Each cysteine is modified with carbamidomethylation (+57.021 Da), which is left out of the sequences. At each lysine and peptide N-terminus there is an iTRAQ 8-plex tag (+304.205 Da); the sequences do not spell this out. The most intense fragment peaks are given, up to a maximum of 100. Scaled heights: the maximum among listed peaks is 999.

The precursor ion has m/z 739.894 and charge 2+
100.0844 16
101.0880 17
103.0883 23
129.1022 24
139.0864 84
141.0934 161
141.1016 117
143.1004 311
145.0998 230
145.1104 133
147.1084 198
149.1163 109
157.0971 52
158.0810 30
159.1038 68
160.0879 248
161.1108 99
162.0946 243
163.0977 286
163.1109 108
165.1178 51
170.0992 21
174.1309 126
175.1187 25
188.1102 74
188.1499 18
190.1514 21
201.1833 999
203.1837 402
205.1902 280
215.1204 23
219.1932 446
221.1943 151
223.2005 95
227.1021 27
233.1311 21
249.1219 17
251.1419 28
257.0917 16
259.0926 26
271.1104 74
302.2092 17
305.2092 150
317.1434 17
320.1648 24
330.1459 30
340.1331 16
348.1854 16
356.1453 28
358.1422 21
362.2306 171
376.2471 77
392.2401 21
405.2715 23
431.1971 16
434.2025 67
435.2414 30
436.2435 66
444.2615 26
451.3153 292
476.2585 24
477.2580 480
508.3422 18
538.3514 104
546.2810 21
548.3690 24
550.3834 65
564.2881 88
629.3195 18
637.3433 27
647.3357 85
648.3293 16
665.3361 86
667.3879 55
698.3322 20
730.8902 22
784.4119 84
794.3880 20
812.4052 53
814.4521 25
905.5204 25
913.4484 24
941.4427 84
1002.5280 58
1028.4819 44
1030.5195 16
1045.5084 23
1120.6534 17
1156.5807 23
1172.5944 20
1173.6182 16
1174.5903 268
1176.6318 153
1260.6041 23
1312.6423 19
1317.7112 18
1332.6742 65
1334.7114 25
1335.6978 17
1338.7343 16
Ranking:
#1 GDSTFESK - 99%
Formula: C50[13C]14H103N15[15N]2O22
Theoretical neutral mass: 1477.7874 Da
Share of listed intensity explained: 22%
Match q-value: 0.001
Observed mass: 1477.773 Da
Residues the ladder does not order: none
Assigned peaks:
451.3153  y1
538.3514  y2
667.3879  y3
814.4521  y4
1002.5280  y6
362.2306  b1
477.2580  b2
564.2881  b3
665.3361  b4
812.4052  b5
941.4427  b6
1028.4819  b7
546.2810  b3-H2O
647.3357  b4-H2O
794.3880  b5-H2O
637.3433  a4
784.4119  a5
913.4484  a6
730.8902  prec-H2O++
305.2092  intact tag

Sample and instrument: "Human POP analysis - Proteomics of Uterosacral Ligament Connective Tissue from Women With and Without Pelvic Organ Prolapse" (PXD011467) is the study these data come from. The sample is from Homo sapiens. Sample conditions: material: uterosacral ligament connective tissue. Protein digestion was performed with trypsin. Spectra were acquired on Q Exactive.